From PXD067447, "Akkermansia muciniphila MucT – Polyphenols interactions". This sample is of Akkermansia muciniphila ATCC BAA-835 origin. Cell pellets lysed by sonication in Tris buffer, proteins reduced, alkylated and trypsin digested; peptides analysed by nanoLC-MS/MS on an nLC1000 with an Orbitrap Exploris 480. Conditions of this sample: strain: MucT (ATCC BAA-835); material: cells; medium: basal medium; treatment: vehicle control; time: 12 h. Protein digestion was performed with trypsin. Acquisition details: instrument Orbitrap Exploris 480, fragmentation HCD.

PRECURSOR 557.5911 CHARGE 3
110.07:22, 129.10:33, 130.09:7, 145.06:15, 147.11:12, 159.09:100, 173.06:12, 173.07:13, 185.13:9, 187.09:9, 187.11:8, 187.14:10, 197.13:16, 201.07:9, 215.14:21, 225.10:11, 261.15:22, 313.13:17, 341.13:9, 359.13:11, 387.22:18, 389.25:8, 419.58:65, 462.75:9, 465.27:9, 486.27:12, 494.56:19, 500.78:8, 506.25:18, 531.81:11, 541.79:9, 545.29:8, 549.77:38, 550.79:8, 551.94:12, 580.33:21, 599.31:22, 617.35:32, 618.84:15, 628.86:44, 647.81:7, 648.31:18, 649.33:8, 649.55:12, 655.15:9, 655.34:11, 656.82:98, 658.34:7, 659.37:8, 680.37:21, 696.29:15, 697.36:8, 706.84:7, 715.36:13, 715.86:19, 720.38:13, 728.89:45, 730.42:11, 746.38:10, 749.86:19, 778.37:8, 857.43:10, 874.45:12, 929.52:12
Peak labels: 147.11 = y1 +K; 261.15 = y2 +N; 389.25 = y3 +K; 617.35 = y5 +PM; 746.38 = y6 +E; 874.45 = y7 +Q; 506.25 = y8²⁺ +H; 549.77 = y9²⁺ +S; 599.31 = y10²⁺ +V; 656.82 = y11²⁺ +D; 749.86 = y12²⁺ +W; 778.37 = y13²⁺ +G; 173.06 = b2 +DG; 359.13 = b3 +W; 129.10 = y1-H2O; 130.09 = y1-NH3; 647.81 = y11-H2O²⁺; 648.31 = y11-NH3²⁺; 341.13 = b3-H2O; 145.06 = a2; 187.11 = internal-VS; 225.10 = internal-SH; 110.07 = imm(H); 159.09 = imm(W)
Peptide call: DGWDVSHQEPMKNK, probability 0.99
Chemical formula: C71H107N21O24S; Calculated mass: 1669.7519 Da; Mass error: -0.2 ppm; Bond coverage: 12 of 13; Protein match: Non-specific serine/threonine protein kinase (Amuc_1769, B2UMN1); Organism: Akkermansia muciniphila; Observed mass: 1669.751 Da